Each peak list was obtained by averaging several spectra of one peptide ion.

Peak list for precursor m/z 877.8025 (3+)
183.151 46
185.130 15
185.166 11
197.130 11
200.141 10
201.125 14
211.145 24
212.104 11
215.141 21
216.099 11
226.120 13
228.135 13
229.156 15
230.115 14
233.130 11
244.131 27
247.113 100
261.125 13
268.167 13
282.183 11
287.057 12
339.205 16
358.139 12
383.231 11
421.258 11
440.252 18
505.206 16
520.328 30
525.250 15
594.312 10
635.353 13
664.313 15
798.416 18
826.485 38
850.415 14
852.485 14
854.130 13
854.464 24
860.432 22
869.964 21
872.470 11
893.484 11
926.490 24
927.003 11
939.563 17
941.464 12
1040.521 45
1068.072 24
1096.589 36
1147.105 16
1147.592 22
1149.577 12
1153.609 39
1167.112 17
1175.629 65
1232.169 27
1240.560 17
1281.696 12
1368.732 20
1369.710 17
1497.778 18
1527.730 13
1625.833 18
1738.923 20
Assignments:
421.258 y3 +FVR
520.328 y4 +V
635.353 y5 +D
798.416 y6 +Y
926.490 y7 +Q
1040.521 y8 +N
1153.609 y9 +L
1281.696 y10 +K
1368.732 y11 +S
1497.778 y12 +E
1625.833 y13 +Q
1738.923 y14 +L
869.964 y14^2
1068.072 y17^2 +PWI
1096.589 y18^2 +G
1147.105 y19^2 +T
1175.629 y20^2 +G
1232.169 y21^2 +I
854.130 y22^3 +P
282.183 b3 +API
339.205 b4 +G
440.252 b5 +T
893.484 b9
1167.112 y20-17^2
183.151 int PI-28
200.141 int LN-28
211.145 int PI
216.099 int GTG
228.135 int LN
268.167 int PIG
854.464 y22^3+i
1147.592 y19^2+i
Candidates:
1. APIGTGPWILQESKLNQYDVFVR, firm
PTMs: none
Chemical formula: C122H187N31O34
Calculated monoisotopic mass: 2630.3857 Da
Intensity explained: 56%
Cleavages seen: 18 of 22
Taxon: Escherichia coli

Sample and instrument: The sample under study is from Escherichia coli. Fragmentation: HCD.